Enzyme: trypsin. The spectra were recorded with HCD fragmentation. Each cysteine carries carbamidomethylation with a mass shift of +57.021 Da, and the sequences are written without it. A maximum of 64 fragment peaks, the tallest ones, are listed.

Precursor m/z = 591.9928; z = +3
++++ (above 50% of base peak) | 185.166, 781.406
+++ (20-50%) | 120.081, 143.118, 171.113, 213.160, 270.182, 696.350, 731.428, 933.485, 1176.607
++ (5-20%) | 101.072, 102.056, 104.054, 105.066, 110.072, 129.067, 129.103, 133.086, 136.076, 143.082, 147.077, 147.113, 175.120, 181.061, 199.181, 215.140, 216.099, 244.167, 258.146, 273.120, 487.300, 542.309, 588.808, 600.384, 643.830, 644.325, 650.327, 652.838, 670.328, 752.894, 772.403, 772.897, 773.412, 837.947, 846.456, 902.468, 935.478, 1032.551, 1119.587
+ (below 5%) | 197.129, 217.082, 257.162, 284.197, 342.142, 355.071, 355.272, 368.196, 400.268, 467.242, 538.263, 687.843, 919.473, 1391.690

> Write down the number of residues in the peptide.
17 amino acid residues.

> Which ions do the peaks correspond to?
147.113: y1
244.167: y2
400.268: y3
487.300: y4
600.384: y5
731.428: y6
846.456: y7
933.485: y8
467.242: y8²⁺
1032.551: y9
1119.587: y10
1176.607: y11
588.808: y11²⁺
652.838: y12²⁺
1391.690: y13
696.350: y13²⁺
752.894: y14²⁺
781.406: y15²⁺
837.947: y16²⁺
213.160: b2
270.182: b3
129.103: y1-H2O
643.830: y12-H2O²⁺
644.325: y12-NH3²⁺
687.843: y13-NH3²⁺
772.403: y15-H2O²⁺
772.897: y15-NH3²⁺
185.166: a2
143.118: int. LG-CO
171.113: int. LG
216.099: int. SQ
258.146: int. GLS
273.120: int. SQG
284.197: int. LGL
101.072: imm Q
104.054: imm M

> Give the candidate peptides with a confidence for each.
VLGLSQGSVSDMLSRPK, secure